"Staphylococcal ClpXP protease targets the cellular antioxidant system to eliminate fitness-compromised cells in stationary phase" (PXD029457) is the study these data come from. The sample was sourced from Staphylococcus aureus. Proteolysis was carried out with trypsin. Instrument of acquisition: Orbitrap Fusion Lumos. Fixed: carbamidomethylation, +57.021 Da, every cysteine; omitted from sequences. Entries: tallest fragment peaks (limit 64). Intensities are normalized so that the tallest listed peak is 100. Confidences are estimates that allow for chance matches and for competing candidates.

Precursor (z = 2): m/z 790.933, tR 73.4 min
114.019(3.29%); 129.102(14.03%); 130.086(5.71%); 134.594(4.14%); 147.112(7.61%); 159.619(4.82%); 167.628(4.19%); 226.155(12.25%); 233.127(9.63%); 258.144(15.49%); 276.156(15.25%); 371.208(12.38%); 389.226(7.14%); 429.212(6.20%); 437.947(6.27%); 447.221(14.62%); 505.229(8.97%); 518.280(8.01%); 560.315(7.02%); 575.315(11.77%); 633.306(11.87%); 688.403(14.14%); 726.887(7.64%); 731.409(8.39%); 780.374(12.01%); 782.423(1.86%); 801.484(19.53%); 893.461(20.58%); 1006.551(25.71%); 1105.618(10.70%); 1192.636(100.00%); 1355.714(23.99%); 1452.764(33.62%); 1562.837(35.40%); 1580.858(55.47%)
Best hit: KPYSVILFDEIEK
ID confidence: very high
Mods: none; Chemical formula: C75H117N15O22; Matched intensity: 84%; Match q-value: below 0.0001; Organism: Staphylococcus aureus; Residues whose order the peaks leave open: none
Matched peaks:
ion	m/z
y1	147.112
y2	276.156
y4	518.280
y5	633.306
y6	780.374
y7	893.461
y8	1006.551
y9	1105.618
y11	1355.714
y12	1452.764
y12++	726.887
b2	226.155
b3	389.226
b5	575.315
b6	688.403
b7	801.484
b10	1192.636
y1-H2O	129.102
y1-NH3	130.086
y2-H2O	258.144
b3-H2O	371.208
precursor-NH3++	782.423
precursor	1580.858
int PYSV	447.221
int LFDE	505.229